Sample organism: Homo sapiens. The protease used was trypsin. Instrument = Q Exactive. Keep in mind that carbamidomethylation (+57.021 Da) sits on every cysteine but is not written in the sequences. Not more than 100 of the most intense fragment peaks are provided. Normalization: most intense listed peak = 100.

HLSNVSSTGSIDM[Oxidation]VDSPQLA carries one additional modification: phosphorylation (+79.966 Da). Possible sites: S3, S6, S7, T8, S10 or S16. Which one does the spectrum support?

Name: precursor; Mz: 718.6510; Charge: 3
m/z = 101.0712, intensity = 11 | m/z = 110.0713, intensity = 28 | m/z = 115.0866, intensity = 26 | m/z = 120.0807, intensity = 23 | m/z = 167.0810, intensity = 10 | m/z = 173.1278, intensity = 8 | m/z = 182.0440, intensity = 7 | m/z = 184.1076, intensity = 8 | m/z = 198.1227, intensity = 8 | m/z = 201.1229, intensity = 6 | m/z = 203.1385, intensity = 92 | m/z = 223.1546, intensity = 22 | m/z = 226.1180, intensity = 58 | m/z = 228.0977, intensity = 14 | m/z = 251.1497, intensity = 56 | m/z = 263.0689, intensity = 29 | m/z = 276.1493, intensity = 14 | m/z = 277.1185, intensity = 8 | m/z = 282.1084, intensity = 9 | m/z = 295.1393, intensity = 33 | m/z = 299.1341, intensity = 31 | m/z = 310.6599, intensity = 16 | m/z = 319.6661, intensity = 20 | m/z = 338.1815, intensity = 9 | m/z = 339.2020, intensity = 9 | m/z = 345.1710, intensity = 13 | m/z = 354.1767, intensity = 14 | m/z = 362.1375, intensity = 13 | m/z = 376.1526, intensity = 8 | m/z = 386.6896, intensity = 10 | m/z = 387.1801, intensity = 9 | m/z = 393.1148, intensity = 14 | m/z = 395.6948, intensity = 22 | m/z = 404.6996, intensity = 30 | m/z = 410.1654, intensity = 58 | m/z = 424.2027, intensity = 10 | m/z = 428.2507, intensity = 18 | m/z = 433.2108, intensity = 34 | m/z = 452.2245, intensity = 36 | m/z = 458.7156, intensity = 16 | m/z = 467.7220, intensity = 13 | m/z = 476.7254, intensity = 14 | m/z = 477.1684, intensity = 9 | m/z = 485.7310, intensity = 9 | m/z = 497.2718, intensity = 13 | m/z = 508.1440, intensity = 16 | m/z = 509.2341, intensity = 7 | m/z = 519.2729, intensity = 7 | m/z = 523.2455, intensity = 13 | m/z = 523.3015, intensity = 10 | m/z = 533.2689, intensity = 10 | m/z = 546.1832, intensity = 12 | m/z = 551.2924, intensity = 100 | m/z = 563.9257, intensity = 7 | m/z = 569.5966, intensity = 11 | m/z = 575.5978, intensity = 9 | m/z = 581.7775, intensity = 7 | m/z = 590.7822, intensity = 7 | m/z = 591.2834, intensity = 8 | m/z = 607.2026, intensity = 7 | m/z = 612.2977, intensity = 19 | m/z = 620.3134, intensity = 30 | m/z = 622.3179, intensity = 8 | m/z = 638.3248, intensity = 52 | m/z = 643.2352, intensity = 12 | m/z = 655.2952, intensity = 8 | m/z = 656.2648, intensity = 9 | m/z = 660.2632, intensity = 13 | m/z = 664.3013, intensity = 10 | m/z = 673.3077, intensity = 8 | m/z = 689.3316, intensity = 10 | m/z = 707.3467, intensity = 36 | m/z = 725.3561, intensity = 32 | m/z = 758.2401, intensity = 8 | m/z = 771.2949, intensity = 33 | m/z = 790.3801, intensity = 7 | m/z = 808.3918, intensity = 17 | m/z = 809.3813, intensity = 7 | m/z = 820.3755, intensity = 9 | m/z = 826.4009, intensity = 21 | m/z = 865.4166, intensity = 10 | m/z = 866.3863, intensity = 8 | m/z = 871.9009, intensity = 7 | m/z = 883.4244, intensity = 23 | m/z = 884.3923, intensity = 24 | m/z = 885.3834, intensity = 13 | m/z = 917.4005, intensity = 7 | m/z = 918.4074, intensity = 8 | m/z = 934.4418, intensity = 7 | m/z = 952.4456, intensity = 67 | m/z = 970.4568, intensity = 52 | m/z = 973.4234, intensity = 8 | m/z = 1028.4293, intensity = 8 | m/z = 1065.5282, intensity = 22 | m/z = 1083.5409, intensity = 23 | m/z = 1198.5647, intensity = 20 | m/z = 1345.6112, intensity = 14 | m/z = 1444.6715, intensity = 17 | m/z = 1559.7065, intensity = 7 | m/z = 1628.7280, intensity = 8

Answer: S16 (HLSNVSSTGSIDM[Oxidation]VDS[Phospho]PQLA). With the modification on S16 there is a fit to b10+ at 970.4568, b11+ at 1083.5409 and b12+ at 1198.5647; with it on S10 there is not. It is S16, and not T8, that fits b9+ at 883.4244, b10+ at 970.4568 and b11+ at 1083.5409. S16, not S7, is consistent with b7+ at 725.3561, b10+ at 970.4568 and b11+ at 1083.5409.

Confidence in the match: 99%
Peak labels:
| m/z | ion |
|---|---|
| 551.2924 | b5+ |
| 203.1385 | y2+ |
| 952.4456 | b10-H2O+ |
| 226.1180 | internal-PQ |
| 251.1497 | b2+ |
| 970.4568 | b10+ |
| 638.3248 | b6+ |
| 452.2245 | b4+ |
| 707.3467 | b7-H2O+ |
| 433.2108 | b9-H2O++ |
| 725.3561 | b7+ |
| 620.3134 | b6-H2O+ |
| 404.6996 | b8-H2O++ |
| 263.0689 | internal-DM[Oxidation] |
| 110.0713 | Imm-H |
| 1083.5409 | b11+ |
| 883.4244 | b9+ |
| 223.1546 | a2+ |
| 1065.5282 | b11-H2O+ |
| 826.4009 | b8+ |
| 319.6661 | b6++ |
| 1198.5647 | b12+ |
| 612.2977 | y6-H3PO4+ |
| 428.2507 | y4+ |
| 808.3918 | b8-H2O+ |
| 1444.6715 | b14+ |
| 310.6599 | b6-H2O++ |
| 508.1440 | internal-DS[Phospho]PQ |
| 393.1148 | internal-S[Phospho]PQ |
| 476.7254 | b10-H2O++ |
| 354.1767 | b7-H2O++ |
| 1345.6112 | b13+ |
| 276.1493 | b5++ |
| 497.2718 | y5-H3PO4+ |
| 362.1375 | internal-DM[Oxidation]V |
| 101.0712 | Imm-Q |
| 533.2689 | b11-H2O++ |
| 523.3015 | a5+ |
| 865.4166 | b9-H2O+ |
| 664.3013 | b13-H2O++ |
| 339.2020 | internal-PQL |
| 485.7310 | b10++ |
| 338.1815 | b3+ |
| 173.1278 | internal-LS-CO |
| 376.1526 | internal-IDM[Oxidation] |
| 973.4234 | y9-H3PO4+ |
| 198.1227 | internal-PQ-CO |
| 1628.7280 | b16-H3PO4+ |
| 673.3077 | b13++ |
| 591.2834 | b12-H2O++ isotope |
| 809.3813 | b8-NH3+ |
| 590.7822 | b12-H2O++ |
| 1559.7065 | b15+ |
| 201.1229 | internal-LS |